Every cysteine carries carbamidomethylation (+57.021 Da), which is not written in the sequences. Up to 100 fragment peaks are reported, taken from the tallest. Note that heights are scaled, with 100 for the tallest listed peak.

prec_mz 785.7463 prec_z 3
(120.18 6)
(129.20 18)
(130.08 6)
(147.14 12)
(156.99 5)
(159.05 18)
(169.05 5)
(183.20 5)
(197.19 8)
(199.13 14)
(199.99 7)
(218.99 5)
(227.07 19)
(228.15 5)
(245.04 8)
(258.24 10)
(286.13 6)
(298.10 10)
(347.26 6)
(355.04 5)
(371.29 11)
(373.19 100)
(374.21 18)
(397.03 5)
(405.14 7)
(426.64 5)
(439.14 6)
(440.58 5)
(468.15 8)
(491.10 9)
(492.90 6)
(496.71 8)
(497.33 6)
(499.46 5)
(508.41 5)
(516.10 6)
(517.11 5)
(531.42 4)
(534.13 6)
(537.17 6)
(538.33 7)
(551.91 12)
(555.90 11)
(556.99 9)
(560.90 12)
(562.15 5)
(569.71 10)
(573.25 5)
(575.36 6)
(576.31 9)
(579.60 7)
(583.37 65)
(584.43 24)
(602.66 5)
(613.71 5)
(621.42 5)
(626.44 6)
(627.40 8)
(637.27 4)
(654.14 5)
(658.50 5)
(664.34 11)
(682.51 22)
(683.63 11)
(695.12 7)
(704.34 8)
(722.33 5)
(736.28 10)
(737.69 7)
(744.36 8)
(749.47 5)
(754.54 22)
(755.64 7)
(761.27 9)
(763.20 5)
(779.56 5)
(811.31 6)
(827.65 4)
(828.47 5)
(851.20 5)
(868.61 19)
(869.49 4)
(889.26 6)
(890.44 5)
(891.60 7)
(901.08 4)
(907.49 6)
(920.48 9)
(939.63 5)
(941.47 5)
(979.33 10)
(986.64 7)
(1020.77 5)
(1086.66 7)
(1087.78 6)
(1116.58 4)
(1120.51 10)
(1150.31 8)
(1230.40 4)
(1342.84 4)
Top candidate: AGWKLPTPEASMFAWVPIPEK
Est. probability: 99%
Competing matches: nothing close
PTMs: none
Elemental formula: C113H167N25O28S
Precursor mass error: +1.6 ppm
Matched intensity: 45%
Bond coverage: 10 of 20
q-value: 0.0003
Source protein: Aminotransferase (BK022_11940, A0A1S1P5F4)
Protein's organism: Methylorubrum extorquens
Order taken from the database: A1-T7, P8-E9, A10-S11, P17-I18, P19-E20
Fragment ions:
- 373.19: y3
- 583.37: y5
- 584.43: y5 M+1
- 682.51: y6
- 754.54: b7
- 868.61: y7
- 159.05: imm(W)
- 129.20: b2 or y1-H2O
- 374.21: y3 M+1
- 560.90: b11-H2O²⁺
- 147.14: y1
- 683.63: y6 M+1
- 664.34: y6-H2O
- 569.71: b11²⁺
- 258.24: y2-H2O
- 491.10: b9²⁺
- 1086.66: y9
- 755.64: b7 M+1
- 538.33: b5-H2O
- 120.18: imm(F)
- 1087.78: y9 M+1
- 939.63: y8
- 869.49: y7 M+1

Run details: Sample organism: Methylorubrum extorquens PA1. Recorded for this sample: strain: PA1; material: bacterial cells. Proteins were digested with trypsin. Fragmentation: HCD; instrument: Orbitrap Fusion. Fragment masses are of low resolution, good to about 0.5 m/z.